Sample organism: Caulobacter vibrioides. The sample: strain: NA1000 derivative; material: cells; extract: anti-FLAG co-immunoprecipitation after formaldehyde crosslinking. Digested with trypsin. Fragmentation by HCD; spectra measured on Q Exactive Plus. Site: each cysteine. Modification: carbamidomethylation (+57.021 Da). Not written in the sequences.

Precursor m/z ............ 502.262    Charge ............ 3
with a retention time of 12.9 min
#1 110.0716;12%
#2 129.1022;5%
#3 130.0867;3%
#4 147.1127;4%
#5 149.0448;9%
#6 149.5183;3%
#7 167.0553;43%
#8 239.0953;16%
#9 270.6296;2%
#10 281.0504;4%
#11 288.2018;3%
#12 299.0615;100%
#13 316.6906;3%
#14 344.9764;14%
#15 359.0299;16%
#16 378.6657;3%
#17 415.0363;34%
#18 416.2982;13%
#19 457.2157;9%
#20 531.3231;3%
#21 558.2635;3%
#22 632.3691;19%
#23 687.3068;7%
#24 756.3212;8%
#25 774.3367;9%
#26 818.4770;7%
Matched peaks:
147.1127 y1 +K
416.2982 y3 +LR
531.3231 y4 +D
632.3691 y5 +T
316.6906 y5++
818.4770 y7 +SV
457.2157 b5
558.2635 b6 +T
687.3068 b7 +E
774.3367 b8 +S
129.1022 y1-H2O
130.0867 y1-NH3
270.6296 b6-H2O++
756.3212 b8-H2O
378.6657 b8-H2O++
Plausible peptides:
1. GRGADTESVTDLRK	0.99
Modifications: none
Theoretical neutral mass: 1503.7641 Da
Explained intensity: 28%
Protein match: Carboxypeptidase S1 (CCNA_03531, A0A0H3CDB9)
Species: Caulobacter vibrioides
Neutral mass: 1503.764 Da